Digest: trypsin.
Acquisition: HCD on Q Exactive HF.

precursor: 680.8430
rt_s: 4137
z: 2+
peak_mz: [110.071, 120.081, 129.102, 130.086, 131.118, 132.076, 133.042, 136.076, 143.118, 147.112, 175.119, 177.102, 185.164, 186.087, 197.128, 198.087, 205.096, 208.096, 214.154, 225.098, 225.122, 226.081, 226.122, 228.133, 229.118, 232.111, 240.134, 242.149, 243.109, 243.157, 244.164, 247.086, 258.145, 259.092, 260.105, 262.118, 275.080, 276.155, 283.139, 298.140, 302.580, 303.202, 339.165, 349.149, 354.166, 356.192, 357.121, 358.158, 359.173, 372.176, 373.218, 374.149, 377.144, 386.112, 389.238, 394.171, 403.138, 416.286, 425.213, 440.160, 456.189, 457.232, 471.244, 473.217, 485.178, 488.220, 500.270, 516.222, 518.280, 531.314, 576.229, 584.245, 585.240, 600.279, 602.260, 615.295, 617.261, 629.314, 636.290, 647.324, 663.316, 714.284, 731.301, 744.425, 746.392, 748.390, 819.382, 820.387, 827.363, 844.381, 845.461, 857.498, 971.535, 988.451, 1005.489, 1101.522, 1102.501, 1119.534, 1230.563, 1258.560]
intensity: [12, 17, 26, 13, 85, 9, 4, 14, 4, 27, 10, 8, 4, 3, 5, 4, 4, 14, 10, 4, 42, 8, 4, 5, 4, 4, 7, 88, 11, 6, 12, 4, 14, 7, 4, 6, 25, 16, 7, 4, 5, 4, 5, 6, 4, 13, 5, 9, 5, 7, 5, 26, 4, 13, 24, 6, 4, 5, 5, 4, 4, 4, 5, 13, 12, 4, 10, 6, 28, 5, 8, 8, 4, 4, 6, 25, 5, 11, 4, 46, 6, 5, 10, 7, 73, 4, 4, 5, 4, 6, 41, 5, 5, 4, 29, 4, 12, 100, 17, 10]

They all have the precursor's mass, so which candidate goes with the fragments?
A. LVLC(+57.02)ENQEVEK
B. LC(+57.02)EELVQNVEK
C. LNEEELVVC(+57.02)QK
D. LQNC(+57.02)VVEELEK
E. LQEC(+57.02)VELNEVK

D, sequence LQNC(+57.02)VVEELEK.

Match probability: 99%
Explained peaks: 129.102 (y1-H2O), 130.086 (y1-NH3), 133.042 (imm. C(cam)), 147.112 (y1), 214.154 (a2), 225.122 (b2-NH3), 229.118 (internal VE), 232.111 (internal C(+57.02)V-CO), 242.149 (b2), 243.109 (internal QN), 247.086 (internal NC(+57.02)-CO), 258.145 (y2-H2O), 259.092 (internal EE), 260.105 (internal C(+57.02)V), 275.080 (internal NC(+57.02)), 276.155 (y2), 339.165 (b3-NH3), 354.166 (internal EEL-H2O), 356.192 (b3), 358.158 (internal VEE), 359.173 (internal C(+57.02)VV), 372.176 (internal EEL), 374.149 (internal NC(+57.02)V), 389.238 (y3), 403.138 (internal QNC(+57.02)), 471.244 (internal VEEL), 473.217 (internal NC(+57.02)VV), 500.270 (y4-H2O), 516.222 (b4), 518.280 (y4), 615.295 (b5), 629.314 (y5-H2O), 647.324 (y5), 746.392 (y6), 845.461 (y7), 1005.489 (y8), 1101.522 (y9-H2O), 1102.501 (y9-NH3), 1119.534 (y9), 1230.563 (y10-NH3)